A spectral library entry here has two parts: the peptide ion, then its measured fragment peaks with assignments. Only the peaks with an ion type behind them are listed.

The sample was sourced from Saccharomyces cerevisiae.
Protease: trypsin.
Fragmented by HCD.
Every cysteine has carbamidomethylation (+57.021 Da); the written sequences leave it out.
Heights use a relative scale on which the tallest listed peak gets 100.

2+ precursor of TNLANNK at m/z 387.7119
74.0604  86 <a1>; 84.0812  49 <K-NH3 immonium>; 86.0969  100 <L/I immonium>;
87.0557  15 <N immonium>; 129.1030  96 <y1-H2O>; 130.0870  23 <y1-NH3>;
147.1138  39 <y1>; 157.1347  11 <int(LA-CO)>; 185.1300  10 <int(LA)>;
186.0888  10 <int(AN)>; 199.0731  10 <b2-NH3>; 216.0995  49 <b2>;
244.1311  13 <y2-NH3>; 261.1577  27 <y2>; 299.1739  10 <int(NLA)>;
358.1754  14 <y3-NH3>; 375.2018  32 <y3>; 446.2386  37 <y4>;
559.3238  27 <y5>; 656.3404  15 <y6-NH3>
Confidence: very strong